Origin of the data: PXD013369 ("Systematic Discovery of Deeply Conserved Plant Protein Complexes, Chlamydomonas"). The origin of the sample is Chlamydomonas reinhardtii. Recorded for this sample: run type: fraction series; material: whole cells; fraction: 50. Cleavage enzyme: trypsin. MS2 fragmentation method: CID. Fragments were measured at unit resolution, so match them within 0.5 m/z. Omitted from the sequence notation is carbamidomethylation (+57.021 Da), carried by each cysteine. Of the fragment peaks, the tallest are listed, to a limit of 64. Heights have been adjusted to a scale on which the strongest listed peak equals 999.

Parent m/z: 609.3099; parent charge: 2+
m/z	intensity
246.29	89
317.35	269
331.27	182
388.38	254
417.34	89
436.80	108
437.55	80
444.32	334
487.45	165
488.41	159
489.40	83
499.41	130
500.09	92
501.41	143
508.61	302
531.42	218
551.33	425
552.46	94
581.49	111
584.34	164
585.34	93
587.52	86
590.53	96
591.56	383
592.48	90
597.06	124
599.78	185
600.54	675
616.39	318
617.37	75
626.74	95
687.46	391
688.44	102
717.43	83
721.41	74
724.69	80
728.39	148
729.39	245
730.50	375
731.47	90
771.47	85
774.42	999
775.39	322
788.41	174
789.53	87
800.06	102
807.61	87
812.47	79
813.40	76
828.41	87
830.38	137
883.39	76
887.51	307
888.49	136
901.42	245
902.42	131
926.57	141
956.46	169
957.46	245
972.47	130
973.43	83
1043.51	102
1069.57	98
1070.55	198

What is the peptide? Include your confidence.
* SDQLSADLAAAR (0.99)

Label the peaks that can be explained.
246.29 y2, 317.35 y3, 331.27 b3, 388.38 y4, 444.32 b4, 501.41 y5, 508.61 y10²⁺, 531.42 b5, 584.34 b6-H2O, 600.54 parent-H2O²⁺, 616.39 y6, 617.37 y6 13C, 687.46 y7, 688.44 y7 13C, 717.43 b7, 774.42 y8, 775.39 y8 13C, 812.47 b8-H2O, 830.38 b8, 883.39 b9-H2O, 887.51 y9, 888.49 y9 13C, 901.42 b9, 902.42 b9 13C, 972.47 b10, 973.43 b10 13C, 1043.51 b11

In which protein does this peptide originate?
Uncharacterized protein (CHLRE_07g336750v5, A0A2K3DKA0), residues 2854 to 2865.

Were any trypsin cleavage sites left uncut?
It has none.